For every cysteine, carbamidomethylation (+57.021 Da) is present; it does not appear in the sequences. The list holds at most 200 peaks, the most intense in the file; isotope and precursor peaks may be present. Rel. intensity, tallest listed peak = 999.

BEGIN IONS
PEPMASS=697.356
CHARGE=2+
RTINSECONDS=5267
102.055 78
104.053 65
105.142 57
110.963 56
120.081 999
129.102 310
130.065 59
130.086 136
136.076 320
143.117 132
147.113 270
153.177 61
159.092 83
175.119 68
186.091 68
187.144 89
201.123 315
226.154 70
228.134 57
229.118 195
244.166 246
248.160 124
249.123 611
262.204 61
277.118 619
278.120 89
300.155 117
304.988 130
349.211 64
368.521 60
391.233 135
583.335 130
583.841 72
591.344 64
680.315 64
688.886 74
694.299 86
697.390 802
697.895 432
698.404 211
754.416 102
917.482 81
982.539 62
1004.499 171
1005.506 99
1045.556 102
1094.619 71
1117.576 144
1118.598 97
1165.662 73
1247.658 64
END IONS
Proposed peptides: {"FELSYYSLFPK": "99%"}
Cleavages seen: 8 of 10
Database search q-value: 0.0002
Measured neutral mass: 1392.697 Da
Order not shown by the fragments: F1-E2, S7-L8
Peak identities: 102.055 immonium E, 120.081 immonium F, 129.102 y1-H2O, 130.086 y1-NH3, 136.076 immonium Y, 147.113 y1, 201.123 internal LS, 226.154 y2-H2O, 244.166 y2, 249.123 a2, 277.118 b2, 278.120 b2 isotope, 391.233 y3, 591.344 y5, 754.416 y6, 917.482 y7, 1004.499 y8, 1005.506 y8 isotope, 1117.576 y9

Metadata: For digestion, trypsin was used. Setup: Q Exactive HF-X, HCD.